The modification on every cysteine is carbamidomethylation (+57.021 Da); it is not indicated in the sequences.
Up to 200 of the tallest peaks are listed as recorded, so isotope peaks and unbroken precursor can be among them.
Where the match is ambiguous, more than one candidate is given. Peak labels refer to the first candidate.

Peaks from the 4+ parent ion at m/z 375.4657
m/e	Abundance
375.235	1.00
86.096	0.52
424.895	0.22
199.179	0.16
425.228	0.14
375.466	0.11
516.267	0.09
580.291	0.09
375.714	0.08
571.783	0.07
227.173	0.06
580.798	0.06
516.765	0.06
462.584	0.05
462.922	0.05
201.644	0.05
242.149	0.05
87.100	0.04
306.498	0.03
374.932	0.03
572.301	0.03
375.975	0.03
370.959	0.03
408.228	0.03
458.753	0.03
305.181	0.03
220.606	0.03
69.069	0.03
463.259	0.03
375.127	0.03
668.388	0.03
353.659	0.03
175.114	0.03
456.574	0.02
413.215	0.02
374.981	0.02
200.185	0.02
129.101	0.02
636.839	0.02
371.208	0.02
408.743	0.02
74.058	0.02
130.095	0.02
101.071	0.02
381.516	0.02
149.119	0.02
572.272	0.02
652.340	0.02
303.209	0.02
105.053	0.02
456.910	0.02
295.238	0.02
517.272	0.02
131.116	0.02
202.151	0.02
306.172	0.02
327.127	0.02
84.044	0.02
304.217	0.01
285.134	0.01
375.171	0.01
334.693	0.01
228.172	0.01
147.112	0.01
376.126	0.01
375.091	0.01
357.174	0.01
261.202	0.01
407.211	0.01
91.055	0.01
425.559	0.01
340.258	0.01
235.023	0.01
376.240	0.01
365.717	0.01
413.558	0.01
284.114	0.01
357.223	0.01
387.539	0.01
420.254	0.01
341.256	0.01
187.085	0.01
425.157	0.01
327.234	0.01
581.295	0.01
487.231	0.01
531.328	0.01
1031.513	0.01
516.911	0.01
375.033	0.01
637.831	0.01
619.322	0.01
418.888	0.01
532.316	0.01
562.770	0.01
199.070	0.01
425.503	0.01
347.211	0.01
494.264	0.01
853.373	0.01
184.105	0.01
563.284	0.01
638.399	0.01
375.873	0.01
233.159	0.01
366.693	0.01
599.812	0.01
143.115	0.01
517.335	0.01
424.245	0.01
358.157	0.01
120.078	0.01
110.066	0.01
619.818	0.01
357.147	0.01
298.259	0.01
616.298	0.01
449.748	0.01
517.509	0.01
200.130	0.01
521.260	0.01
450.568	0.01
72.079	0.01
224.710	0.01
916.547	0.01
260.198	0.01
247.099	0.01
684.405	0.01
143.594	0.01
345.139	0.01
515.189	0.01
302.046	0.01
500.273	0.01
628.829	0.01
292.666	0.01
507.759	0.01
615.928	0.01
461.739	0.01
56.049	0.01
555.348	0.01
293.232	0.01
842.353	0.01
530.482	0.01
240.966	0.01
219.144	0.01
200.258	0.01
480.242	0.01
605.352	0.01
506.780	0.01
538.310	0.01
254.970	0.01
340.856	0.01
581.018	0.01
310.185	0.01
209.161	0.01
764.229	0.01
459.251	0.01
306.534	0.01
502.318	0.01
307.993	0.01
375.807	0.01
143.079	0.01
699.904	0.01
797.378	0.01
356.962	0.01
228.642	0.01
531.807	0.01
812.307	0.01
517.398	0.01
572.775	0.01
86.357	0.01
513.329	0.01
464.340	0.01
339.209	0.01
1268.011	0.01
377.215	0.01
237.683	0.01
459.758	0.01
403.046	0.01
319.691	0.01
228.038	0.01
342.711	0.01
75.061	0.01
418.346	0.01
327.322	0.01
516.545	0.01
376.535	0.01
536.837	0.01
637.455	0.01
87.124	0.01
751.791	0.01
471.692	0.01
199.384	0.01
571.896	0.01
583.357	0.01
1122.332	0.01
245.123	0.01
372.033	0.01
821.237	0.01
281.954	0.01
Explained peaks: y2+ +KR = 303.209 | y3++ +V = 201.644 | y4+ +E = 531.328 | y5+ +H = 668.388 | y5++ = 334.693 | y6++ +F = 408.228 | y7++ +T = 458.753 | y7+++ = 306.172 | y8+ +D = 1031.513 | y8++ = 516.267 | y9++ +Q = 580.291 | y10++ +L = 636.839 | y10+++ = 424.895 | y11+++ +L = 462.584 | b2+ +LL = 227.173 | b3+ +L = 340.258 | y7-H2O++ = 449.748 | y8-NH3++ = 507.759 | y9-NH3++ = 571.783 | b2-H2O+ = 209.161 | a2+ = 199.179 | precursor-H2O++++ = 370.959 | precursor-NH3++++ = 371.208 | precursor++++ = 375.466 | internal-VK = 228.172 | internal-LQ = 242.149 | internal-FH = 285.134 | internal-QDT-H2O = 327.127 | internal-QDT = 345.139 | internal-LQD = 357.174 | immonium V = 72.079 | immonium E-H2O = 84.044 | immonium L/I = 86.096 | immonium Q = 101.071 | immonium F = 120.078 | immonium L/I 13C = 87.100 | a2+ 13C = 200.185 | precursor++++ 13C = 375.714 | y10+++ 13C = 425.228 | y10+++ 13C2 = 425.559 | y7++ 13C = 459.251 | y11+++ 13C = 462.922 | y11+++ 13C2 = 463.259 | y8++ 13C = 516.765 | y9++ 13C = 580.798 | y9++ 13C2 = 581.295
What it could be: {"LLLQDTFHEVKR": "very strong"}
Elemental formula: C68H111N19O19
Theoretical neutral mass: 1497.8304 Da
Error: +2.2 ppm
Explained intensity: 50%
Cleavages seen: 10 of 11
From protein: GBF-interacting protein 1 N-terminal domain-containing protein (L484_004857, W9QMQ8)
Protein positions: 51-62
Precursor neutral mass: 1497.834 Da
Order taken from the database: K11-R12

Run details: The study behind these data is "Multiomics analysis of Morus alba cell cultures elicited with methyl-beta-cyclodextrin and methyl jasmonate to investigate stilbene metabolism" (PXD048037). Sample origin: Morus alba. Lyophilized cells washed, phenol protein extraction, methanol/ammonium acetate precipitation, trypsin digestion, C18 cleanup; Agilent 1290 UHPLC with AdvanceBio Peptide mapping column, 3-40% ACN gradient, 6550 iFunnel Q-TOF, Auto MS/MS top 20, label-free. The sample: material: suspension culture cells; extract: total protein, phenol extraction, tryptic digest. The proteins underwent trypsin digestion. Instrument: 6550 iFunnel Q-TOF LC/MS (fragmentation by CID).